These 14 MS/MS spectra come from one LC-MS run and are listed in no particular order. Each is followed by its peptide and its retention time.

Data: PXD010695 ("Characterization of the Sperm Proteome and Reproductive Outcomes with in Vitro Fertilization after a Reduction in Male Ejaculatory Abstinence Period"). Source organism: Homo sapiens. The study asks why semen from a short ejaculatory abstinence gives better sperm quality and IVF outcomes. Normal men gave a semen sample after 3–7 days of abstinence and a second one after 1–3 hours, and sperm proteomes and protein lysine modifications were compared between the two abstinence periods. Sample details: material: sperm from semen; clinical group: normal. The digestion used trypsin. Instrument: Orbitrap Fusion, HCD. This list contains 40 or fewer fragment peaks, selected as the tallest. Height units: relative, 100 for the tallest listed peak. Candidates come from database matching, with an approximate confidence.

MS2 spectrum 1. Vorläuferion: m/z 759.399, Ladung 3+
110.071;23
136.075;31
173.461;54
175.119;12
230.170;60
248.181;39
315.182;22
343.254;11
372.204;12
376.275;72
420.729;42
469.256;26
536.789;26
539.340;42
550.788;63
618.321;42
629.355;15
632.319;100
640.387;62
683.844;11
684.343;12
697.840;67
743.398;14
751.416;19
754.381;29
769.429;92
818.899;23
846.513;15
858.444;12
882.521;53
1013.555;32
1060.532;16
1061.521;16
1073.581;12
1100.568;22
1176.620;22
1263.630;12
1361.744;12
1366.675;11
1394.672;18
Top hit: (tmt)-RQDGGPPYYMIETYK(tmt)
Posterior probability: 99%
Fragment assignments:
* 136.075 = imm. Y
* 230.170 = cleaved tag
* 315.182 = b3^2
* 372.204 = b5^2
* 376.275 = y1
* 420.729 = b6^2
* 469.256 = b7^2
* 539.340 = y2
* 550.788 = b8^2
* 629.355 = b3
* 632.319 = b9^2
* 640.387 = y3
* 697.840 = b10^2
* 743.398 = b5
* 751.416 = y4-18
* 754.381 = b11^2
* 769.429 = y4
* 818.899 = b12^2
* 882.521 = y5
* 1013.555 = y6
* 1100.568 = b8
* 1176.620 = y7
* 1263.630 = b9
* 1366.675 = a10
* 1394.672 = b10
tR = 25.7 min

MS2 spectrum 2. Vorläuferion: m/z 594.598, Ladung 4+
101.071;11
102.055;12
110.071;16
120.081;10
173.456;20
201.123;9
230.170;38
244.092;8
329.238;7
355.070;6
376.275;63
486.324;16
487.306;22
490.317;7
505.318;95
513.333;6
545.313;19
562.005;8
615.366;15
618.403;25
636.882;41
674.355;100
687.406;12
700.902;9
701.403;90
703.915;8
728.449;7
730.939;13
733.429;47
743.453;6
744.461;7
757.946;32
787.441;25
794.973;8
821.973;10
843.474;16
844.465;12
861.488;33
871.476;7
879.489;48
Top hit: (tmt)-VSEEIQK(tmt)EIQDLEK(tmt)
Posterior probability: 99%
Fragment assignments:
* 101.071 = imm. Q
* 102.055 = imm. E
* 230.170 = cleaved tag
* 244.092 = int. QD
* 329.238 = b1
* 376.275 = y1
* 486.324 = int. QK(tmt)
* 487.306 = y2-18
* 505.318 = y2
* 545.313 = b3
* 615.366 = int. QK(tmt)E
* 618.403 = y3
* 636.882 = b7^2
* 674.355 = b4
* 701.403 = b8^2
* 728.449 = int. EIQK(tmt)
* 730.939 = y8^2
* 733.429 = y4
* 757.946 = b9^2
* 787.441 = b5
* 794.973 = y9^2
* 821.973 = b10^2
* 843.474 = y5-18
* 844.465 = y5-17
* 861.488 = y5
* 879.489 = b11^2
tR = 32.0 min

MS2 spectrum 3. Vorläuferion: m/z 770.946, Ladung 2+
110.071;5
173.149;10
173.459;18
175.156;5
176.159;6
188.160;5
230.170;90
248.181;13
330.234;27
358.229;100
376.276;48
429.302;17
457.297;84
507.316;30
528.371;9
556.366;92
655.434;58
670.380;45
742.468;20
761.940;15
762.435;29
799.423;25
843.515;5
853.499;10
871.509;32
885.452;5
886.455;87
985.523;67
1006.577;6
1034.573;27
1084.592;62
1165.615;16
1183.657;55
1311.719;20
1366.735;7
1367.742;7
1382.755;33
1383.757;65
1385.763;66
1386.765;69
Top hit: (tmt)-QVVVSEYMK(tmt)
Posterior probability: 99%
Fragment assignments:
* 230.170 = cleaved tag
* 330.234 = a1
* 358.229 = b1
* 376.276 = y1
* 429.302 = a2
* 457.297 = b2
* 507.316 = y2
* 528.371 = a3
* 556.366 = b3
* 655.434 = b4
* 670.380 = y3
* 742.468 = b5
* 761.940 = precursor-18^2
* 762.435 = precursor-17^2
* 799.423 = y4
* 843.515 = a6
* 853.499 = b6-18
* 871.509 = b6
* 886.455 = y5
* 985.523 = y6
* 1006.577 = a7
* 1034.573 = b7
* 1084.592 = y7
* 1165.615 = b8
* 1183.657 = y8
tR = 24.0 min

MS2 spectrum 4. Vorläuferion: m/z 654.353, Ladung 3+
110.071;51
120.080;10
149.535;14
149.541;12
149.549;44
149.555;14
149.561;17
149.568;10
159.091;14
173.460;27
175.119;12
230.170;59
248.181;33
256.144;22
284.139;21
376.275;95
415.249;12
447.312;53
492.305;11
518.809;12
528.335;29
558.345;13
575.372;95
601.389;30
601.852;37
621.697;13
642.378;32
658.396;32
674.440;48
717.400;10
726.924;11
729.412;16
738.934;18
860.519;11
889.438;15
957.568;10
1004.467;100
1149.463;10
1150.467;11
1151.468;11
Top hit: (tmt)-NALNSC(cam)DPWVQAK(tmt)
Posterior probability: 99%
Fragment assignments:
* 159.091 = imm. W
* 230.170 = cleaved tag
* 256.144 = int. PW-28
* 284.139 = int. PW
* 376.275 = y1
* 415.249 = b2
* 447.312 = y2
* 528.335 = b3
* 558.345 = y3-17
* 575.372 = y3
* 642.378 = b4
* 674.440 = y4
* 729.412 = b5
* 860.519 = y5
* 889.438 = b6
* 957.568 = y6
* 1004.467 = b7
tR = 25.0 min

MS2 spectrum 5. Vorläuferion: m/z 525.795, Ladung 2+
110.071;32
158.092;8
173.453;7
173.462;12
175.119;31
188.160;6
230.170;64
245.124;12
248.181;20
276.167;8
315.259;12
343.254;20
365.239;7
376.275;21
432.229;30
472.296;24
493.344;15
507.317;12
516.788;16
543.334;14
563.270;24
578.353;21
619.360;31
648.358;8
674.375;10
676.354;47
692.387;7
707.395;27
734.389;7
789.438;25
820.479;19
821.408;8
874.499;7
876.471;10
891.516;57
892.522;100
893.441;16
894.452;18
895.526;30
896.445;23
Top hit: (tmt)-SDMLLSR
Posterior probability: 99%
Fragment assignments:
* 158.092 = y1-17
* 175.119 = y1
* 230.170 = cleaved tag
* 245.124 = y2-17
* 432.229 = b2
* 516.788 = precursor-18^2
* 563.270 = b3
* 619.360 = y5
* 648.358 = a4
* 676.354 = b4
* 734.389 = y6
* 789.438 = b5
* 876.471 = b6
tR = 20.4 min

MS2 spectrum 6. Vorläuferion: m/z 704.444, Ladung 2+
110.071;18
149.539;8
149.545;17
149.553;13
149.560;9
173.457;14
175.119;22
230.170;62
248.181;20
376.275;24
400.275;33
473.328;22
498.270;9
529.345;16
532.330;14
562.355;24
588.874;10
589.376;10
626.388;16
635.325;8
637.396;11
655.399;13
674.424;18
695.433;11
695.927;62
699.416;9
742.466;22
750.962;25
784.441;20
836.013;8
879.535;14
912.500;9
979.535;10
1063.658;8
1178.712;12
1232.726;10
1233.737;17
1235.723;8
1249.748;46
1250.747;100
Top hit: (tmt)-YK(tmt)EALLGR
Posterior probability: 98%
Fragment assignments:
* 175.119 = y1
* 230.170 = cleaved tag
* 529.345 = y5
* 532.330 = b5^2
* 588.874 = b6^2
* 589.376 = b6^2 M+1
* 695.433 = precursor-18^2
* 695.927 = precursor-17^2
* 879.535 = b3
* 1063.658 = b5
tR = 20.5 min

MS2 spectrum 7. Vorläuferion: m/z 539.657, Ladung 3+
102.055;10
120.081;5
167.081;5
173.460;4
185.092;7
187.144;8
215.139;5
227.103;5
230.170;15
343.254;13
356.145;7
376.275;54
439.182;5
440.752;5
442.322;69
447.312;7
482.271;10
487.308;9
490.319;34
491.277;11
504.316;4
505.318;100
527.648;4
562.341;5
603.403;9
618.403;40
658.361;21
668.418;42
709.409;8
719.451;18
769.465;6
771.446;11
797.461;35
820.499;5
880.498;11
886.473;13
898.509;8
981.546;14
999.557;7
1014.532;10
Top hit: (tmt)-LVPEETTLEK(tmt)
Posterior probability: 99%
Fragment assignments:
* 102.055 = imm. E
* 187.144 = int. TL-28
* 215.139 = int. TL
* 227.103 = int. PE
* 230.170 = cleaved tag
* 343.254 = b1
* 356.145 = int. PEE
* 376.275 = y1
* 442.322 = b2
* 487.308 = y2-18
* 505.318 = y2
* 618.403 = y3
* 668.418 = b4
* 719.451 = y4
* 769.465 = a5
* 797.461 = b5
* 820.499 = y5
* 880.498 = b6-18
* 898.509 = b6
* 981.546 = b7-18
* 999.557 = b7
Another precursor seems to contribute: (tmt)-IEEGLDQINK(tmt) [z=3] - y2 490.319, y3 603.403, b4 658.361, b5 771.446, b6 886.473, b7 1014.532
tR = 24.3 min

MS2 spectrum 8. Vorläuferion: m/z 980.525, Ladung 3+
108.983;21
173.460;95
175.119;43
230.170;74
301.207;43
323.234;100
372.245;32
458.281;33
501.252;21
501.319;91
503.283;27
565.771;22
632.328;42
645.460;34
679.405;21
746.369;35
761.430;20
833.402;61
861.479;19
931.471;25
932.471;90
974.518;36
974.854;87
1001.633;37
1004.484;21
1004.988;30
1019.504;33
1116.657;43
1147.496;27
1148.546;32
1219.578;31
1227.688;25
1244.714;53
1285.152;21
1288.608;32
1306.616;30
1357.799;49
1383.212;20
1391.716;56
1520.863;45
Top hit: (tmt)-AAMENSVSEASLYLQDQLDK(tmt)LR
Posterior probability: 99%
Fragment assignments:
* 175.119 = y1
* 230.170 = cleaved tag
* 301.207 = b1
* 323.234 = y3^2
* 372.245 = b2
* 501.319 = y6^2
* 503.283 = b3
* 632.328 = b4
* 645.460 = y3
* 679.405 = y9^2
* 746.369 = b5
* 833.402 = b6
* 932.471 = b7
* 974.518 = precursor-18^3
* 974.854 = precursor-17^3
* 1001.633 = y6
* 1019.504 = b8
* 1116.657 = y7
* 1148.546 = b9
* 1219.578 = b10
* 1227.688 = y8-17
* 1244.714 = y8
* 1288.608 = b11-18
* 1306.616 = b11
* 1357.799 = y9
* 1383.212 = b21^2
* 1520.863 = y10
tR = 34.7 min

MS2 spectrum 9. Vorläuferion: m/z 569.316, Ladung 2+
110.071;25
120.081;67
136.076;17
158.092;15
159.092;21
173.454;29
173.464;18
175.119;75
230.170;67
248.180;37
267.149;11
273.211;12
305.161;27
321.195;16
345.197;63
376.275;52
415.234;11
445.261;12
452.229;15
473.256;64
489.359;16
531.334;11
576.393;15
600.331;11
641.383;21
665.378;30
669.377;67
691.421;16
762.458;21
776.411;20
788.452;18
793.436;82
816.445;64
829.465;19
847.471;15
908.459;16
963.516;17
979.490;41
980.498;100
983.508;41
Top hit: (tmt)-DQPVFFR
Posterior probability: 99%
Fragment assignments:
* 120.081 = imm. F
* 158.092 = y1-17
* 175.119 = y1
* 230.170 = cleaved tag
* 305.161 = y2-17
* 345.197 = b1
* 445.261 = a2
* 452.229 = y3-17
* 473.256 = b2
* 641.383 = a4
* 665.378 = y5
* 669.377 = b4
* 776.411 = y6-17
* 788.452 = a5
* 793.436 = y6
* 816.445 = b5
* 963.516 = b6
Another precursor seems to contribute: (tmt)-TTVTQSVADSLK(tmt) [z=3] - y1 376.275, y2 489.359, b3 531.334, y3 576.393, y4 691.421, y5 762.458, b6 847.471
tR = 23.6 min

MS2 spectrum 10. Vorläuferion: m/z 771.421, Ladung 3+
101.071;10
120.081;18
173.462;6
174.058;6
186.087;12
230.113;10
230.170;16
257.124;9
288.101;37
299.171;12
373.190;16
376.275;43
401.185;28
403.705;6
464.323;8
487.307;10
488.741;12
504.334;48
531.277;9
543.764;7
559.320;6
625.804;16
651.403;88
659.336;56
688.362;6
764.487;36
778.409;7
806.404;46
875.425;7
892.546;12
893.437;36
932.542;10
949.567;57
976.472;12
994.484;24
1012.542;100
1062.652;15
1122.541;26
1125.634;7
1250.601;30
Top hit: (tmt)-DWQFSTQQIGQLFQK(tmt)
Posterior probability: 99%
Fragment assignments:
* 101.071 = imm. Q
* 120.081 = imm. F
* 186.087 = int. GQ
* 230.113 = int. TQ
* 230.170 = cleaved tag
* 257.124 = int. QQ
* 299.171 = int. QIG
* 376.275 = y1
* 487.307 = y2-17
* 504.334 = y2
* 531.277 = b2
* 651.403 = y3
* 659.336 = b3
* 764.487 = y4
* 778.409 = a4
* 806.404 = b4
* 875.425 = b5-18
* 892.546 = y5
* 893.437 = b5
* 932.542 = y6-17
* 949.567 = y6
* 976.472 = b6-18
* 994.484 = b6
* 1062.652 = y7
* 1122.541 = b7
* 1250.601 = b8
tR = 34.5 min

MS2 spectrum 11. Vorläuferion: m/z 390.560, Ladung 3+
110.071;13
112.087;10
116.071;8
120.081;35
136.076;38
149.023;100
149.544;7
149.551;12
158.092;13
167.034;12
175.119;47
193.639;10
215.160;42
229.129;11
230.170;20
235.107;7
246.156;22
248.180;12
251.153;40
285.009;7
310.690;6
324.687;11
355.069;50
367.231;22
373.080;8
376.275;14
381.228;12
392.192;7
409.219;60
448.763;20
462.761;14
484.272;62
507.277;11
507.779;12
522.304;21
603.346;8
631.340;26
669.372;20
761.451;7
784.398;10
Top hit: (tmt)-RDFLYAR
Posterior probability: 99%
Fragment assignments:
* 112.087 = imm. R-17
* 120.081 = imm. F
* 136.076 = imm. Y
* 158.092 = y1-17
* 175.119 = y1
* 193.639 = b1^2
* 229.129 = y2-17
* 230.170 = cleaved tag
* 235.107 = int. YA
* 246.156 = y2
* 251.153 = b2^2
* 324.687 = b3^2
* 381.228 = b4^2
* 392.192 = y3-17
* 409.219 = y3
* 462.761 = b5^2
* 484.272 = b2-17
* 522.304 = y4
* 631.340 = b3-17
* 669.372 = y5
* 761.451 = b4
* 784.398 = y6
tR = 18.4 min

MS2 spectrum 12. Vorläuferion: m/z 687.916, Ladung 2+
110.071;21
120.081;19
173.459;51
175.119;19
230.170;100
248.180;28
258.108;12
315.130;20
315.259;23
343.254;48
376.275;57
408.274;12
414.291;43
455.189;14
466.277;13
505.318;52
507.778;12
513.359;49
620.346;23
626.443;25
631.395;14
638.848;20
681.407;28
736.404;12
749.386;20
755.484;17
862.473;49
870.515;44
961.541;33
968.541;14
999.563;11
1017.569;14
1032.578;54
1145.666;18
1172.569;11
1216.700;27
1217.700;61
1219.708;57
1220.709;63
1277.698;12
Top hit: (tmt)-LAVLEDEK(tmt)
Posterior probability: 99%
Fragment assignments:
* 230.170 = cleaved tag
* 315.259 = a1
* 343.254 = b1
* 376.275 = y1
* 414.291 = b2
* 505.318 = y2
* 513.359 = b3
* 620.346 = y3
* 626.443 = b4
* 749.386 = y4
* 755.484 = b5
* 862.473 = y5
* 870.515 = b6
* 961.541 = y6
* 999.563 = b7
* 1032.578 = y7
tR = 25.9 min

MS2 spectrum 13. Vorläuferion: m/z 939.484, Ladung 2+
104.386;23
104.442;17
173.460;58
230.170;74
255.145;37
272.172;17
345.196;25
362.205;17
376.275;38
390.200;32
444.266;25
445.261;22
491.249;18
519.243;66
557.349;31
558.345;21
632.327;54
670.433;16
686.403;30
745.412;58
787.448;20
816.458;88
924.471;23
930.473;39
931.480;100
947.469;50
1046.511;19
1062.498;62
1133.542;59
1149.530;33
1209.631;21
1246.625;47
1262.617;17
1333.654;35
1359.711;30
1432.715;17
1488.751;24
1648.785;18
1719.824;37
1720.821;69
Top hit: (tmt)-C(cam)ELLSDDSLAVSSPR
Posterior probability: 90%
Fragment assignments:
* 230.170 = cleaved tag
* 255.145 = y2-17
* 272.172 = y2
* 362.205 = a1
* 390.200 = b1
* 491.249 = a2
* 519.243 = b2
* 632.327 = b3
* 745.412 = b4
* 816.458 = y8
* 930.473 = precursor-18^2
* 931.480 = y9
* 947.469 = b6
* 1046.511 = y10
* 1062.498 = b7
* 1133.542 = y11
* 1149.530 = b8
* 1246.625 = y12
* 1262.617 = b9
* 1333.654 = b10
* 1359.711 = y13
* 1432.715 = b11
* 1488.751 = y14
tR = 25.0 min

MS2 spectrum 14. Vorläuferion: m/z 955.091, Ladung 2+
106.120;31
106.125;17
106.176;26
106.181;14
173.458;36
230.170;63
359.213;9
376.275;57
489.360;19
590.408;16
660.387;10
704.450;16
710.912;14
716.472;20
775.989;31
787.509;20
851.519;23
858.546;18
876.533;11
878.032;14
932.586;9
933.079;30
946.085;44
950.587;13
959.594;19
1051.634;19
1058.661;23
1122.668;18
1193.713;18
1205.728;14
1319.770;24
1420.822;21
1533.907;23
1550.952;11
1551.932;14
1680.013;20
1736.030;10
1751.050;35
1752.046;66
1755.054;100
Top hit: (tmt)-EK(tmt)AATVFNTLK(tmt)
Posterior probability: 99%
Fragment assignments:
* 230.170 = cleaved tag
* 359.213 = b1
* 376.275 = y1
* 489.360 = y2
* 590.408 = y3
* 660.387 = b8^2
* 704.450 = y4
* 710.912 = b9^2
* 716.472 = b2
* 775.989 = y10^2
* 787.509 = b3
* 851.519 = y5
* 858.546 = b4
* 946.085 = precursor-18^2
* 950.587 = y6
* 959.594 = b5
* 1051.634 = y7
* 1058.661 = b6
* 1122.668 = y8
* 1193.713 = y9
* 1205.728 = b7
* 1319.770 = b8
* 1420.822 = b9
* 1533.907 = b10
tR = 24.2 min